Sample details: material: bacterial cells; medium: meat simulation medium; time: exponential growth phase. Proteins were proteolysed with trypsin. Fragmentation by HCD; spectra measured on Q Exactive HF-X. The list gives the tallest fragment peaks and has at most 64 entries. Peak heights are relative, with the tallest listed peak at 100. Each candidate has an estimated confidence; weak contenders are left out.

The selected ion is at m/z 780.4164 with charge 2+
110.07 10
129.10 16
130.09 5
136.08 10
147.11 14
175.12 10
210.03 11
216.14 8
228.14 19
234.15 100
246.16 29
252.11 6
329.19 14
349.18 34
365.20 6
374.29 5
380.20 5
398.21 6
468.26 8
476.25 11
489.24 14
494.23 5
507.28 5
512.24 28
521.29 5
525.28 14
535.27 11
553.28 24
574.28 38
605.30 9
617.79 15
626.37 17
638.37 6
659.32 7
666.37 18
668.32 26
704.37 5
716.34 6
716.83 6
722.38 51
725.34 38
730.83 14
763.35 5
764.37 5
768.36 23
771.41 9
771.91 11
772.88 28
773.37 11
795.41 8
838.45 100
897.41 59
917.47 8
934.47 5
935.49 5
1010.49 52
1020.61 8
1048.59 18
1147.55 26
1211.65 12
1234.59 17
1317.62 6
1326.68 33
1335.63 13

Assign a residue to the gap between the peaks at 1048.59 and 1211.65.
The step is 163.06; tyrosine (Y) has residue mass 163.06 and matches it.

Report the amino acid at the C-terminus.
Lysine, i.e. K.

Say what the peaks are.
y1-H2O 129.10
y1-NH3 130.09
immonium Y 136.08
y1 147.11
y2-H2O 216.14
y2 234.15
y3 349.18
b8²⁺ 468.26
int DPIY 489.24
y4-H2O 494.23
y4 512.24
b5 626.37
y6-H2O 704.37
y6 722.38
p-H2O²⁺ 771.41
p-H2O²⁺+i 771.91
b7 838.45
y8 934.47
b9 1048.59
b10 1211.65
b11 1326.68

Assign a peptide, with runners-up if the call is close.
RQEVLPDPIYN(+0.98)SK - very strong

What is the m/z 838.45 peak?
m/z 838.45 is due to b7, that is, the first 7 residues (RQEVLPD), charge 1+.

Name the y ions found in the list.
y1, y2, y3, y4, y6 and y8.

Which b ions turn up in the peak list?
b5, b7, b8, b9, b10 and b11.

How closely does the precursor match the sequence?
The expected m/z is 780.4068, making the error +12.3 ppm.